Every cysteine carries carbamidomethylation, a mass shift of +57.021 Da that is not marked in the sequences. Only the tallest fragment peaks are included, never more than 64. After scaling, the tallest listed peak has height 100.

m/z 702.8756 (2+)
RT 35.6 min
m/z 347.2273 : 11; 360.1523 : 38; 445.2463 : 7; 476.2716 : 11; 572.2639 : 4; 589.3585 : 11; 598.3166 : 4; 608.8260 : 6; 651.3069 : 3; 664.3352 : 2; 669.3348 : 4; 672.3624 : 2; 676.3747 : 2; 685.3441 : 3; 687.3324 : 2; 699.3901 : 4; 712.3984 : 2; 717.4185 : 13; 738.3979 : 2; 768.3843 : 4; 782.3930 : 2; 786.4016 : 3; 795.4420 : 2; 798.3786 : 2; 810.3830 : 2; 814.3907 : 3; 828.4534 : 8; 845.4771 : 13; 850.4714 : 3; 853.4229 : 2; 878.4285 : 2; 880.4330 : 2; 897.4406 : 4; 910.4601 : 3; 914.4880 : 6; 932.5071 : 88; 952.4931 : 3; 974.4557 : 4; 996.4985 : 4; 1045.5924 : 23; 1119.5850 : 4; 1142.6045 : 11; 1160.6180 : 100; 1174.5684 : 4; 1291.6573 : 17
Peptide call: LMDISQQLETVK [99%]
PTMs: none | Chemical formula: C60H105N15O21S | Explained intensity: 70% | Cleavages seen: 9 of 11 | Precursor neutral mass: 1403.737 Da | Order taken from the database: T10-K12
Explained peaks:
y3: 347.2273
y4: 476.2716
y5: 589.3585
y6: 717.4185
y7: 845.4771
y8: 932.5071
y9: 1045.5924
y10: 1160.6180
y11: 1291.6573
y7-NH3: 828.4534
y8-H2O: 914.4880
y10-H2O: 1142.6045
b7-H2O: 798.3786

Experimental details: The sample was prepared from Arabidopsis thaliana. Sample details: strain: Col-0; time: 2.5 weeks growth; medium: soil, 16 hour photoperiod. The sample was digested using trypsin. Note that the instrument was Q Exactive.